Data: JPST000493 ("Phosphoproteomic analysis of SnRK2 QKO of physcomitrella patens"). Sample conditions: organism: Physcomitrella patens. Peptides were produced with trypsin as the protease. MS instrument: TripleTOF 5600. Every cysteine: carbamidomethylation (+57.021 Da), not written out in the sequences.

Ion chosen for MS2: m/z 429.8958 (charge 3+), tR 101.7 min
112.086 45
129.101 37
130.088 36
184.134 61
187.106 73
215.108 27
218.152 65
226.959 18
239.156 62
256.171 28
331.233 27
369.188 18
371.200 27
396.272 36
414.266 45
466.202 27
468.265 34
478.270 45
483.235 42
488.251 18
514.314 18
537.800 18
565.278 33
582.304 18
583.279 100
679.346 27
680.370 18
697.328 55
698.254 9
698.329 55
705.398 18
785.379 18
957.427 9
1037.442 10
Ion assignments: {"218.152": "y2 +AK", "331.233": "y3 +I", "478.270": "y4 +M[+15.9949]", "705.398": "y6 +NI", "371.200": "b3 +DVR", "468.265": "b4 +P", "583.279": "b5 +D", "697.328": "b6 +N", "129.101": "y1-H2O", "130.088": "y1-NH3", "565.278": "b5-H2O", "187.106": "a2", "369.188": "RPD internal", "483.235": "RPDN internal", "488.251": "NIM[+15.9949]I internal", "112.086": "imm(R-NH3)"}
Top hit: DVRPDNIM[+15.9949]IAK
ID confidence: 99%
Modified residues: oxidation on M8; Precursor error: +0.2 ppm; Cleavages seen: 7 of 10; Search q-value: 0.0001; Neutral mass: 1286.666 Da; Order taken from the database: D1-R3, A10-K11